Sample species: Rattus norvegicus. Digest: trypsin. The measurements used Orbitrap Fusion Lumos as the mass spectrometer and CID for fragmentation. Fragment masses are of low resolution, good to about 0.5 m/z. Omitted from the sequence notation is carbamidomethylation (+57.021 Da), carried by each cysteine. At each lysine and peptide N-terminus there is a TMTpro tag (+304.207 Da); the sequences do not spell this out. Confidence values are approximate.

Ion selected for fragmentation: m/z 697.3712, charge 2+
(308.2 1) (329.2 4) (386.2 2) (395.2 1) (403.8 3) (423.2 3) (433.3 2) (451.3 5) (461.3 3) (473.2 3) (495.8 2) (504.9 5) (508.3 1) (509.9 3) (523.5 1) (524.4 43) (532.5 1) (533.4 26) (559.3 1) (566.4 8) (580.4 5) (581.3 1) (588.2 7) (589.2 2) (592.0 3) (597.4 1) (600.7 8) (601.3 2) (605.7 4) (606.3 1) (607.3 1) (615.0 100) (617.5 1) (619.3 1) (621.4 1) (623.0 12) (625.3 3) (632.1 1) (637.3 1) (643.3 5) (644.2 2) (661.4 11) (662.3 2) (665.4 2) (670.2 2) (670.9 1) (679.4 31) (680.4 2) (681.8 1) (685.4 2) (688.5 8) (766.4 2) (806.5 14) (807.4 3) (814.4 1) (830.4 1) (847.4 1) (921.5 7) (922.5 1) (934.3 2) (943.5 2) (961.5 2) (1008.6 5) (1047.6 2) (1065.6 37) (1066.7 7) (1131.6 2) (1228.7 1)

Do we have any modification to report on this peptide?
No modification to report.

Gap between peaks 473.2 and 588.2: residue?
Taking the difference yields 115.0, in agreement with aspartate (D), residue mass 115.0.

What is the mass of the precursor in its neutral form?
1392.728 Da, where the mass equals 2 times (m/z − 1.00728).

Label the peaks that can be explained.
329.2 → y2+
473.2 → y4+
588.2 → y5+
433.3 → b1+
580.4 → b2+
806.5 → b4+
921.5 → b5+
1008.6 → b6+
1065.6 → b7+
665.4 → a3+
688.5 → precursor-H2O++
581.3 → b2+ iso1
589.2 → y5+ iso1
807.4 → b4+ iso1
922.5 → b5+ iso1
1066.7 → b7+ iso1

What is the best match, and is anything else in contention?
QFLLDSGYF (almost certain)